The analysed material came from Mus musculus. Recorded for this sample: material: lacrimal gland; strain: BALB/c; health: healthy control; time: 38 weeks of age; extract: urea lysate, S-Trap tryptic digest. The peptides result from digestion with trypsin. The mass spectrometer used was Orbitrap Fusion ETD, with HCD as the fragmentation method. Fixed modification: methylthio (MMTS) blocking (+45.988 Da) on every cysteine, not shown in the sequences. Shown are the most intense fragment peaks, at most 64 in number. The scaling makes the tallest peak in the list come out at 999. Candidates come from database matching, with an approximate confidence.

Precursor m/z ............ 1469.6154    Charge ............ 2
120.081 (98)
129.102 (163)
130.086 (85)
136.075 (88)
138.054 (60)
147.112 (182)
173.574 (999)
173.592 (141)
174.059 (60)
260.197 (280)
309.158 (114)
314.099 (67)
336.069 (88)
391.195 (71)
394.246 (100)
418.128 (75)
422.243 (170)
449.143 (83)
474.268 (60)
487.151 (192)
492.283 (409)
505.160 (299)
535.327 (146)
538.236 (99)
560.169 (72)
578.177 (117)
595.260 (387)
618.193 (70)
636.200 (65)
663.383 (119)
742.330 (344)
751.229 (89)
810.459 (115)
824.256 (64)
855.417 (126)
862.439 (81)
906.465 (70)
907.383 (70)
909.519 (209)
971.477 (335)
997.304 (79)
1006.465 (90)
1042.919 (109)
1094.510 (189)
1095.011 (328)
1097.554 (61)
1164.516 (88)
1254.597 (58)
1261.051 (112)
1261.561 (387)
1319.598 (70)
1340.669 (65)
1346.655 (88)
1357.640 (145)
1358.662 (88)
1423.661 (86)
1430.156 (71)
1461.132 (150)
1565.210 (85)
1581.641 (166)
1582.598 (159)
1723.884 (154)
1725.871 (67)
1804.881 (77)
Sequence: [Acetyl]-MEDSMDMDMSPLRPQNYLFGCELK (prob. 0.99)
Chemical formula: C123H192N30O41S6
Precursor error: -0.8 ppm
Matched intensity: 47%
Cleavages seen: 14 of 23
Source protein: Nucleophosmin (Npm1, Q61937)
Neutral mass: 2937.216 Da
Peak assignments: 147.112 [y1] | 260.197 [y2] | 538.236 [y4] | 595.260 [y5] | 742.330 [y6] | 855.417 [y7] | 1357.640 [y11] | 1723.884 [y14] | 862.439 [y14^2] | 971.477 [y16^2] | 1094.510 [y18^2] | 1261.051 [y21^2] | 174.059 [b1] | 418.128 [b3] | 505.160 [b4] | 636.200 [b5] | 751.229 [b6] | 997.304 [b8] | 129.102 [y1-18] | 130.086 [y1-17] | 487.151 [b4-18] | 618.193 [b5-18] | 1461.132 [precursor-17^2] | 336.069 [int. GCE] | 391.195 [int. NYL] | 120.081 [imm(F)] | 136.075 [imm(Y)] | 1095.011 [y18^2 iso1]